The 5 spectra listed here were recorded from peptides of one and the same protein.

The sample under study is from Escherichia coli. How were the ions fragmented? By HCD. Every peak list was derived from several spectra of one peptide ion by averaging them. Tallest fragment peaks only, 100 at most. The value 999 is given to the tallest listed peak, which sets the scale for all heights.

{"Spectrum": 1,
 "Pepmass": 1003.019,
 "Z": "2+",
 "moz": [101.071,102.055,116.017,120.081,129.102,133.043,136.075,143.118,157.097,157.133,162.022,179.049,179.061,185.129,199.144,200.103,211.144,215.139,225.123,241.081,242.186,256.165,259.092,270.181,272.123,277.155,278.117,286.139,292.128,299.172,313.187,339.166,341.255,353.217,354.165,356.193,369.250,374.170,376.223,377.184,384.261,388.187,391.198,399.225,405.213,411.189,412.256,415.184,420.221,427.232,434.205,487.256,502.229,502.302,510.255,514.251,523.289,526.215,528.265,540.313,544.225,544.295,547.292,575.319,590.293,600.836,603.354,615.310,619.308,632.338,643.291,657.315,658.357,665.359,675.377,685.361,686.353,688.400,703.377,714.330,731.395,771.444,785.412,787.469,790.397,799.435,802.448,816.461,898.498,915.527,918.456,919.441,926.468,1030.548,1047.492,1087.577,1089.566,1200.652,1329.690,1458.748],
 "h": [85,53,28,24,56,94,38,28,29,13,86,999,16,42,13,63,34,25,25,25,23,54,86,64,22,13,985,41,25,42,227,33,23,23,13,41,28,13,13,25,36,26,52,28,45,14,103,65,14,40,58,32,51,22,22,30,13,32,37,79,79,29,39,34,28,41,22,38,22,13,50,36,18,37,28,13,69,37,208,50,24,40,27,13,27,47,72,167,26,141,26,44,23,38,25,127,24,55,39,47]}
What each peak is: 179.049 (y1) | 278.117 (y2) | 313.187 (b3) | 703.377 (b6) | 816.461 (b7) | 915.527 (b8) | 1087.577 (b10) | 412.256 (b4) | 133.043 (imm. C(cam)) | 259.092 (EE internal) | 101.071 (imm. Q) | 540.313 (b5) | 686.353 (b6-17) | 415.184 (DGLE internal) | 270.181 (IGV internal) | 200.103 (AQ internal) | 434.205 (y4) | 129.102 (GV-28 internal) | 1200.652 (b11) | 256.165 (GVV internal) | 102.055 (imm. E) | 391.198 (VQY internal) | 1458.748 (b13) | 799.435 (b7-17) | 405.213 (QYL internal) | 299.172 (AQV internal) | 185.129 (b2) | 286.139 (DGL internal) | 356.193 (QVQ internal) | 427.232 (AQVQ internal) | 547.292 (y5) | 1030.548 (b9) | 136.075 (imm. Y) | 384.261 (a4) | 157.097 (GV internal) | 369.250 (IGVV internal) | 675.377 (a6) | 399.225 (EIGV internal) | 898.498 (b8-17) | 918.456 (y8) | 292.128 (QY internal) | 241.081 (EE-18 internal) | 377.184 (y3) | 272.123 (VDG internal) | 685.361 (b6-18) | 277.155 (YL internal) | 523.289 (b5-17) | 376.223 (YLV internal) | 157.133 (a2) | 199.144 (VV internal)
Possible peptides:
1. IAQVQYLVDGLEEIGVVC[Carbamidomethyl], probability 99%

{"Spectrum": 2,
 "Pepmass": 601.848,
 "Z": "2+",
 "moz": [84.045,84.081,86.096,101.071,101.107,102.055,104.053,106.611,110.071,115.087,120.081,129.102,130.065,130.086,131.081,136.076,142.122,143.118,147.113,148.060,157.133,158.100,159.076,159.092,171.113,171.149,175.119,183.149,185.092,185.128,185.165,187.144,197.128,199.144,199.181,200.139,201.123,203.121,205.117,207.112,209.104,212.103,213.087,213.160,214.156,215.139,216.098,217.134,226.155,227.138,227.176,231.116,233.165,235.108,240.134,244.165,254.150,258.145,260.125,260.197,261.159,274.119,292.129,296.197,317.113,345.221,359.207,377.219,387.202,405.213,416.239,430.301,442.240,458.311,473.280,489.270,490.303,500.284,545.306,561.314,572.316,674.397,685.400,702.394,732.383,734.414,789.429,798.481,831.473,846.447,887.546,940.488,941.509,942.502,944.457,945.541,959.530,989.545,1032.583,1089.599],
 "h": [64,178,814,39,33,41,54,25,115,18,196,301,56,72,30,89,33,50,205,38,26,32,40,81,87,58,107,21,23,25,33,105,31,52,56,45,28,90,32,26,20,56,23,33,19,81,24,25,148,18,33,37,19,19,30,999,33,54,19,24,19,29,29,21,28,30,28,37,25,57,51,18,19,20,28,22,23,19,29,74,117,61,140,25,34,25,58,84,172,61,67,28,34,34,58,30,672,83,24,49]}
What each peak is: 244.165 (y2) | 86.096 (imm. L/I) | 959.530 (b9) | 129.102 (y1-18) | 147.113 (y1) | 120.081 (imm. F) | 84.081 (imm. K-17) | 226.155 (y2-18) | 685.400 (y6) | 572.316 (y5) | 171.113 (b2) | 798.481 (y7) | 130.086 (y1-17) | 405.213 (b4) | 199.181 (LL-28 internal) | 258.145 (b3) | 143.118 (a2) | 1089.599 (y10) | 377.219 (a4) | 942.502 (b9-17) | 227.176 (LL internal) | 101.107 (imm. K) | 240.134 (b3-18) | 292.129 (GSF internal) | 545.306 (y10(2+)) | 274.119 (GSF-18 internal) | 473.280 (y8(2+)) | 207.112 (SF-28 internal) | 387.202 (b4-18) | 1032.583 (y9) | 213.087 (DP internal) | 185.092 (DP-28 internal) | 233.165 (FL-28 internal) | 261.159 (FL internal) | 235.108 (SF internal) | 442.240 (LGRD internal) | 500.284 (b5-18) | 227.138 (y2-17)
Possible peptides:
1. IGSFLLGRDPK, probability 99%

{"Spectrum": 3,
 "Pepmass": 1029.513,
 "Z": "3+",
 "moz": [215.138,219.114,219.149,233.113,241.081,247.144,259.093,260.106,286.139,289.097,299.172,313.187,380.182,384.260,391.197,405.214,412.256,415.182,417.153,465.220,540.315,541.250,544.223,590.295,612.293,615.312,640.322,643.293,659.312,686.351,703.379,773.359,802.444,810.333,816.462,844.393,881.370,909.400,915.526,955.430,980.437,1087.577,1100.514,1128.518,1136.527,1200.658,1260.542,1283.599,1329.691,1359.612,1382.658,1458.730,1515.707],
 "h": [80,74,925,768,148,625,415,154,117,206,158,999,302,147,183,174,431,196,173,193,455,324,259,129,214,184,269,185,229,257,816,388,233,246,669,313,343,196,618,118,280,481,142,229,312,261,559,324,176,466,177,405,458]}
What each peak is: 313.187 (b3) | 219.149 (FV-28 internal) | 703.379 (b6) | 233.113 (y2) | 816.462 (b7) | 247.144 (FV internal) | 915.526 (b8) | 1260.542 (y12) | 1087.577 (b10) | 1359.612 (y13) | 1515.707 (y15) | 540.315 (b5) | 412.256 (b4) | 259.093 (EE internal) | 773.359 (y8) | 844.393 (y9) | 380.182 (y3) | 1200.658 (b11) | 686.351 (b6-17) | 659.312 (y6) | 289.097 (C[Carbamidomethyl]Q internal) | 415.182 (DGLE internal) | 391.197 (VQY internal) | 1329.691 (b12) | 405.214 (QYL internal) | 417.153 (C[Carbamidomethyl]QQ internal) | 299.172 (AQV internal) | 260.106 (VC[Carbamidomethyl] internal) | 241.081 (EE-18 internal) | 384.260 (a4) | 1100.514 (y11) | 955.430 (y10-17) | 286.139 (DGL internal) | 219.114 (AF internal)
Possible peptides:
1. IAQVQYLVDGLEEIGVVC[Carbamidomethyl]QQAGGHAAFVD, probability 99%

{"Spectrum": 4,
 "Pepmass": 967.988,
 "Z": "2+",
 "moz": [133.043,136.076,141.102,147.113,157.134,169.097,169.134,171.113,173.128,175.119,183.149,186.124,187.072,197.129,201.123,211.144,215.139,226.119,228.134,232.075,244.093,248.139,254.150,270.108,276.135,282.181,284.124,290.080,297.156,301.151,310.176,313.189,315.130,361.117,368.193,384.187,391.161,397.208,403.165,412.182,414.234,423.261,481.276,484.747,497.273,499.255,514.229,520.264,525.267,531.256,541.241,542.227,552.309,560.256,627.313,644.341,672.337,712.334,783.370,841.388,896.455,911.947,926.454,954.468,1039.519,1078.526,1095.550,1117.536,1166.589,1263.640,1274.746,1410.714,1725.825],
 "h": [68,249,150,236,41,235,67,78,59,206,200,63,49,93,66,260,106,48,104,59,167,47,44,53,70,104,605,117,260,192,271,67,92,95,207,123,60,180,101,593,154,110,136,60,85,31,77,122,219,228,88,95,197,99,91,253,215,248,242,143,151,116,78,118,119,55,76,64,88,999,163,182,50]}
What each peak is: 1263.640 (y11) | 284.124 (PAD internal) | 412.182 (PADQ internal) | 310.176 (y2) | 297.156 (PAQ internal) | 211.144 (b2) | 644.341 (a6) | 136.076 (imm. Y) | 712.334 (y5) | 783.370 (y6) | 147.113 (y1) | 525.267 (b5) | 672.337 (b6) | 368.193 (PAQA internal) | 183.149 (a2) | 552.309 (y4) | 1410.714 (y12) | 397.208 (b4) | 896.455 (y7) | 481.276 (PAQAL internal) | 1039.519 (b10) | 423.261 (y3) | 282.181 (b3) | 403.165 (C[Carbamidomethyl]EL internal) | 361.117 (AC[Carbamidomethyl]E internal) | 315.130 (ADQ internal) | 1166.589 (y10) | 497.273 (a5) | 1095.550 (y9) | 133.043 (imm. C(cam)) | 313.189 (QAL internal) | 391.161 (DQF internal) | 1078.526 (y9-17)
Possible peptides:
1. IPADQFPAQALAC[Carbamidomethyl]ELYK, probability 99%

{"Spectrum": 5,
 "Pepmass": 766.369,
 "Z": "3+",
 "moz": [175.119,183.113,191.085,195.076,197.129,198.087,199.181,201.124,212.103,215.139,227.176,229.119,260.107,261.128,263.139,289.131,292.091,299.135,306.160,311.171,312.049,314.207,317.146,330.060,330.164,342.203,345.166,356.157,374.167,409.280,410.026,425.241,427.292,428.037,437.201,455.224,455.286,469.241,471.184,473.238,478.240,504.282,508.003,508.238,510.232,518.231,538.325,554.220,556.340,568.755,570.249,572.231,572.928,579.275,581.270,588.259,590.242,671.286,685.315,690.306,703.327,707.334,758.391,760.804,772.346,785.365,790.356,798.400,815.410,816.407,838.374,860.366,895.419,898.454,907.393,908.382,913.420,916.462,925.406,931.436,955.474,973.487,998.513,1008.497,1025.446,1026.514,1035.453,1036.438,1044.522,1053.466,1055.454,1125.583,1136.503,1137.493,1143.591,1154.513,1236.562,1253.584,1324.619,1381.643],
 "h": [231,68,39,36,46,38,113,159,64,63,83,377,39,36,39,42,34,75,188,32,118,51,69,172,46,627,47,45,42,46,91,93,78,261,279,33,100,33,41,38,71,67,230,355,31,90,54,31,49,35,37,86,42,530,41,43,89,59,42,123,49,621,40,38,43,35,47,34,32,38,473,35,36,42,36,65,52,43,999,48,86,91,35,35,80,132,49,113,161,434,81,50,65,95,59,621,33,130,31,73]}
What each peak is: 925.406 (y8) | 342.203 (b3) | 707.334 (y6) | 1154.513 (y10) | 579.275 (y5) | 838.374 (y7) | 1053.466 (y9) | 229.119 (b2) | 508.238 (y4) | 437.201 (y3) | 175.119 (y1) | 306.160 (y2) | 1044.522 (b11) | 201.124 (a2) | 1026.514 (b11-18) | 1253.584 (y11) | 690.306 (y6-17) | 199.181 (LL-28 internal) | 1036.438 (y9-17) | 455.286 (b4) | 1137.493 (y10-17) | 973.487 (b10) | 518.231 (y9-18(2+)) | 955.474 (b10-18) | 227.176 (LL internal) | 427.292 (a4) | 299.135 (TQS-18 internal) | 1381.643 (y13) | 317.146 (TQS internal) | 1136.503 (y10-18) | 908.382 (y8-17) | 215.139 (LT internal) | 1143.591 (b12) | 538.325 (b5-18) | 314.207 (a3) | 1125.583 (b12-18) | 556.340 (b5) | 1035.453 (y9-18) | 330.164 (LTD internal) | 197.129 (LT-18 internal) | 916.462 (b9) | 289.131 (y2-17) | 898.454 (b9-18) | 758.391 (b7) | 260.107 (MQ internal) | 907.393 (y8-18) | 568.755 (y10-18(2+)) | 1236.562 (y11-17) | 815.410 (b8) | 1324.619 (y12)
Possible peptides:
1. IDLLTDSGTGAVTQSMQAAMMR, probability 99%

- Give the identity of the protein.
  Tryptophanase (tnaA, P0A853).

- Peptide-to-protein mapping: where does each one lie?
  IDLLTDSGTGAVTQSMQAAMMR (48-69), IAQVQYLVDGLEEIGVVC (335-352), IAQVQYLVDGLEEIGVVCQQAGGHAAFVD (335-363), IPADQFPAQALACELYK (371-387), IGSFLLGRDPK (396-406).

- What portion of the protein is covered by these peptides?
  79 of the 471 residues, or 17%.